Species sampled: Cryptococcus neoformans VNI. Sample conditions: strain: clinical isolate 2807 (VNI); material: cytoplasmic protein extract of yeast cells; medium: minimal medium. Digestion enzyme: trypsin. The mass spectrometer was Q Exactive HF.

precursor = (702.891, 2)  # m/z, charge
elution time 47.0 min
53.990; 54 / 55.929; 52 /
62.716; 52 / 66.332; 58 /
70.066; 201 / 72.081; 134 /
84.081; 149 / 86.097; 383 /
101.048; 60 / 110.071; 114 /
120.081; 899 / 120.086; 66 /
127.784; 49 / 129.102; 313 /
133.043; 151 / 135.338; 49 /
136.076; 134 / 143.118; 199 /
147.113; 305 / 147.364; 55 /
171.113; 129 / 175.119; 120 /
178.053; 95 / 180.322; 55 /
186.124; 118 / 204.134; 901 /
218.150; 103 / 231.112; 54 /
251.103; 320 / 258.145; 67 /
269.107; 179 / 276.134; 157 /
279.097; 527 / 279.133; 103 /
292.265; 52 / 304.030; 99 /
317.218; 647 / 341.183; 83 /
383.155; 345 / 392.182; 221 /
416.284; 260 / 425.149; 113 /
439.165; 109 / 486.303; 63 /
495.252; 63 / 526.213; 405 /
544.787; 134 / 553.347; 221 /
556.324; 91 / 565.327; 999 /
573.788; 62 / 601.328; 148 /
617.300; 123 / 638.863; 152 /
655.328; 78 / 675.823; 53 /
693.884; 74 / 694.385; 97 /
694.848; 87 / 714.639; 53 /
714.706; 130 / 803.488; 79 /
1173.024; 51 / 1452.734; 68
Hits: {"AGFPTQHIHVIGK": "99%"}
Modified residues: none
Monoisotopic mass: 1403.7674 Da
Share of listed intensity explained: 60%
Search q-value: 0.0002
Protein match: Phosphoribosylformylglycinamidine synthase (CNAG_04192, J9VWG3)
Position in protein: 994-1006
Protein's organism: Cryptococcus neoformans
Residues whose order the peaks leave open: A1-G2, P4-Q6, H7-I8
Ions assigned:
imm P: 70.07
imm V: 72.08
imm K-NH3: 84.08
imm L/I: 86.10
imm H: 110.07
imm F: 120.08
y1-H2O: 129.10
int. IG-CO: 143.12
y1: 147.11
int. IG: 171.11
y2-H2O: 186.12
y2: 204.13
b3: 276.13
y3: 317.22
y4: 416.28
b9 2+: 495.25
b10 2+: 544.79
y5: 553.35
y10-H2O 2+: 556.32
y10 2+: 565.33
b11 2+: 601.33
y11 2+: 638.86
precursor-H2O 2+: 693.88
precursor-H2O 2+ iso1: 694.39
y7: 803.49